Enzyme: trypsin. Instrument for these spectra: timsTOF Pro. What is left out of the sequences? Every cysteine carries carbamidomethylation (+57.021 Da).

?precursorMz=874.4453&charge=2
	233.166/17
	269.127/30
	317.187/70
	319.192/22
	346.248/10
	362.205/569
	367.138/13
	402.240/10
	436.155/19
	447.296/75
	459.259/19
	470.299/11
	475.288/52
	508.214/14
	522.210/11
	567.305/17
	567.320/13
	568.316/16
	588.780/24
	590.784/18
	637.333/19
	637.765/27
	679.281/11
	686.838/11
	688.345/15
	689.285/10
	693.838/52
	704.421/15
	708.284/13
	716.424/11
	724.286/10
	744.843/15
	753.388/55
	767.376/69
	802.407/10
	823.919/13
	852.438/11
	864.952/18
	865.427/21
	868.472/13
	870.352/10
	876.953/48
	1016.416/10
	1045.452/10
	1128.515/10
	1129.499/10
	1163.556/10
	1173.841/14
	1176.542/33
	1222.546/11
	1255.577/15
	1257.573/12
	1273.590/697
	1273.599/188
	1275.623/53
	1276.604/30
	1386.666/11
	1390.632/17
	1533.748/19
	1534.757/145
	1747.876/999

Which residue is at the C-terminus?
K = lysine.

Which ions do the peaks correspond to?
{"b3": 362.21, "internal-NHD": 367.14, "a4": 447.30, "b4": 475.29, "y5": 567.32, "y10(2+)": 588.78, "y12(2+)": 693.84, "b13(2+)": 744.84, "y6": 753.39, "y13(2+)": 767.38, "y14(2+)": 823.92, "precursor-18(2+)": 865.43, "b10-18": 1163.56, "y10": 1176.54, "y11-18": 1255.58, "y11": 1273.60, "y12": 1386.67, "y13": 1533.75, "precursor": 1747.88}

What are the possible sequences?
TIFIPGNHDWYSGIK, 99%

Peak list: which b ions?
b3, b4 and b13.